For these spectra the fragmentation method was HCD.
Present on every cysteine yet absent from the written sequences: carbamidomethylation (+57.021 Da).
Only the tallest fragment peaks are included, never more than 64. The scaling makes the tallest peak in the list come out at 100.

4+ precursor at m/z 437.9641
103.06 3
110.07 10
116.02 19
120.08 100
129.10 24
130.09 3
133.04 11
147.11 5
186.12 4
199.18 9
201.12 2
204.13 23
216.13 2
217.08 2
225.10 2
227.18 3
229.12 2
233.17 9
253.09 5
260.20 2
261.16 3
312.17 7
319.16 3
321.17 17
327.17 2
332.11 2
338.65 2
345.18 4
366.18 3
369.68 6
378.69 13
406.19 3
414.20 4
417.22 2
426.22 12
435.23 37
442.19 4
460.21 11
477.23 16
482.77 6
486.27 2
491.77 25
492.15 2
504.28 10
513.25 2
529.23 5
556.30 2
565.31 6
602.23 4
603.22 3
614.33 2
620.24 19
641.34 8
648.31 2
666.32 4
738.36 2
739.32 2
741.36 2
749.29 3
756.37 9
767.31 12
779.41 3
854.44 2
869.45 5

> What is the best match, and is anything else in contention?
KSEDCFILDHGKDGK
Match probability: 0.99
Runners-up: none found

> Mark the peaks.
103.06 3 unknown
110.07 10 imm(H)
116.02 19 unknown
120.08 100 imm(F)
129.10 24 y1-H2O
130.09 3 y1-NH3
133.04 11 imm(C(cam))
147.11 5 y1
186.12 4 y2-H2O
199.18 9 int IL-CO
201.12 2 int LD-CO
204.13 23 y2
216.13 2 b2
217.08 2 int SE
225.10 2 int DH-CO
227.18 3 int IL
229.12 2 int LD
233.17 9 int FI-CO
253.09 5 int DH
260.20 2 unknown
261.16 3 int FI
312.17 7 y6-H2O^2
319.16 3 y3
321.17 17 y6^2
327.17 2 b3-H2O
332.11 2 int SED
338.65 2 unknown
345.18 4 b3
366.18 3 int LDH
369.68 6 y7-H2O^2
378.69 13 y7^2
406.19 3 unknown
414.20 4 unknown
417.22 2 unknown
426.22 12 y8-H2O^2
435.23 37 y8^2
442.19 4 b4-H2O
460.21 11 b4
477.23 16 unknown
482.77 6 y9-H2O^2
486.27 2 y5-H2O
491.77 25 y9^2
492.15 2 unknown
504.28 10 y5
513.25 2 unknown
529.23 5 unknown
556.30 2 y10-H2O^2
565.31 6 y10^2
602.23 4 b5-H2O
603.22 3 b5-NH3
614.33 2 unknown
620.24 19 b5
641.34 8 y6
648.31 2 unknown
666.32 4 unknown
738.36 2 y7-H2O
739.32 2 unknown
741.36 2 unknown
749.29 3 b6-H2O
756.37 9 y7
767.31 12 b6
779.41 3 unknown
854.44 2 unknown
869.45 5 y8

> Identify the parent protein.
Gelsolin (GSN, P06396), residues 327 to 341.

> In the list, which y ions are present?
y1, y2, y3, y5, y6, y7, y8, y9 and y10.

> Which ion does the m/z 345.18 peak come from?
m/z: 345.18 | Ion: b3 | Description: the first 3 residues (KSE), charge 1+

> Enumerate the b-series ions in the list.
b2, b3, b4, b5 and b6.